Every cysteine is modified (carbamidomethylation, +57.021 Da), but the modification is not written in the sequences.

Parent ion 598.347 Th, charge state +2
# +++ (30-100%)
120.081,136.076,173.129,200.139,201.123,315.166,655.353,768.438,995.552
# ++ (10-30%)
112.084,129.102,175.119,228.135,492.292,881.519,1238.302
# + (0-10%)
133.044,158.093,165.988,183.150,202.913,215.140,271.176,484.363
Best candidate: SINILYGFLR (very high, 99%)
Modifications: none | Molecular formula: C57H90N14O14 | Theoretical neutral mass: 1194.6761 Da | Intensity explained: 81% | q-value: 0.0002 | Source protein: Uncharacterized protein (TPE_1131, S5ZM22) | Position in protein: 113-122 | Measured neutral mass: 1194.679 Da
Explained peaks:
173.129 → a2
768.438 → y6
655.353 → y5
315.166 → b3
120.081 → imm. F
200.139 → internal IN-CO
136.076 → imm. Y
201.123 → b2
175.119 → y1
881.519 → y7
228.135 → internal IN
492.292 → y4
158.093 → y1-NH3
271.176 → y2-NH3

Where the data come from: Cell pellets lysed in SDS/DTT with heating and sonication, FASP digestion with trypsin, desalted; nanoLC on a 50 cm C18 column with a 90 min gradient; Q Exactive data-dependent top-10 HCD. Conditions of this sample: organism: Treponema pedis; material: cell pellet. Protein cleavage by trypsin. Instrument | Q Exactive.